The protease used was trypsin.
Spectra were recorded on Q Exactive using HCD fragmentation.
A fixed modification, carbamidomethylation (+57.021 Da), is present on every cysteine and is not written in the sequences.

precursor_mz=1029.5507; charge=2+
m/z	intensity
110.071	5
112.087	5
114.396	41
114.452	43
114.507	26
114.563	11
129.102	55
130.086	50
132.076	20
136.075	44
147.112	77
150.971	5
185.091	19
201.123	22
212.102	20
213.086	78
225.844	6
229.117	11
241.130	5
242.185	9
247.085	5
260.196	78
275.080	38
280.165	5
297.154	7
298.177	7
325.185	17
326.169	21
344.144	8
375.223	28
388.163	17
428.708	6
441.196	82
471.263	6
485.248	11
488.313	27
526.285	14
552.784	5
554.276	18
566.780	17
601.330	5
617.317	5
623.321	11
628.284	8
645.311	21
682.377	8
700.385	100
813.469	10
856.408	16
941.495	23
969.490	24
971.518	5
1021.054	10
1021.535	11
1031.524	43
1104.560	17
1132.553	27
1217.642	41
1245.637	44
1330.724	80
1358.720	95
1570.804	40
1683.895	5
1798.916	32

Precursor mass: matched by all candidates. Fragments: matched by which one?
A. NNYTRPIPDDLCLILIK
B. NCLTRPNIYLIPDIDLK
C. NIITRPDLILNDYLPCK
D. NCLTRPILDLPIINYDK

Answer: B

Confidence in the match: 99%
Peak annotations: 700.385: y6, 1358.720: b11, 441.196: int. PDID, 1330.724: a11, 213.086: int. PD, 260.196: y2, 147.112: y1, 129.102: y1-H2O, 130.086: y1-NH3, 136.075: Y immonium, 1245.637: b10, 1217.642: a10, 1570.804: b13, 275.080: b2, 1798.916: b15, 375.223: y3, 1132.553: b9, 969.490: b8, 941.495: a8, 201.123: int. DI-CO, 326.169: int. IPD, 645.311: b5, 212.102: int. PN, 185.091: int. PD-CO, 554.276: int. PDIDL, 566.780: b9²⁺, 325.185: int. PNI, 1104.560: a9, 388.163: b3, 856.408: b7, 485.248: b8²⁺, 229.117: int. DI, 623.321: b10²⁺, 813.469: y7, 242.185: y2-H2O, 628.284: b5-NH3, 344.144: int. DID, 682.377: y6-H2O, 617.317: a5, 601.330: int. PNIYL, 247.085: a2, 112.087: R-NH3 immonium, 1683.895: b14